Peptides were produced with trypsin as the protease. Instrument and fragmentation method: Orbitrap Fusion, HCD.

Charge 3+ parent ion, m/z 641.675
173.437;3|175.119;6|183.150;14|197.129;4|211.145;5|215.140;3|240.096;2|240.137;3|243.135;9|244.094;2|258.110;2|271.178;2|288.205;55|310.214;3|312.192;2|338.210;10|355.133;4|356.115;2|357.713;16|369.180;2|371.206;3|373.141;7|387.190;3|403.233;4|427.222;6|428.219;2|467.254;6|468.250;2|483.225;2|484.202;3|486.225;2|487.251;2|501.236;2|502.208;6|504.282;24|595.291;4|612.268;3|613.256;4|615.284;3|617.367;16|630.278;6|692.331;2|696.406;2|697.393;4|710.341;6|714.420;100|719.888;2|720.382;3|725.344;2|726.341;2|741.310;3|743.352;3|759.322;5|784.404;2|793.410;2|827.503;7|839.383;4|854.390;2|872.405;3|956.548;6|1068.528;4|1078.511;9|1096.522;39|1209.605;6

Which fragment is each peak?
y1 = 175.119; y2 = 288.205; y3 = 403.233; y4 = 504.282; y5 = 617.367; y6 = 714.420; y6 2+ = 357.713; y7 = 827.503; y8 = 956.548; y13 2+ = 793.410; b3 = 338.210; b4 = 467.254; b6 = 710.341; b7 = 839.383; b9 = 1096.522; b10 = 1209.605; y2-NH3 = 271.178; y4-NH3 = 487.251; y6-H2O = 696.406; y6-NH3 = 697.393; y12-H2O 2+ = 719.888; y12-NH3 2+ = 720.382; y13-H2O 2+ = 784.404; b6-H2O = 692.331; b9-H2O = 1078.511; a2 = 197.129; a3 = 310.214; a9 = 1068.528; int LP-CO = 183.150; int LP = 211.145; int IT = 215.140; int LE = 243.135; int QD = 244.094; int EQ = 258.110; int PIT = 312.192; int EKE-H2O = 369.180; int EQD = 373.141; int EKE = 387.190; int PITD = 427.222; int LEQD = 486.225; int QDEK = 501.236

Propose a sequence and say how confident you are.
[-17.0265]-QLLEQDEKELPITDLR 0.99

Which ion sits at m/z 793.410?
m/z 793.410 corresponds to y13 2+, i.e. the last 13 residues (EQDEKELPITDLR), charge 2+.

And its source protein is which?
UDP-N-acetylglucosamine 4,6-dehydratase (pseB, D5RFG3), residues 188 to 203.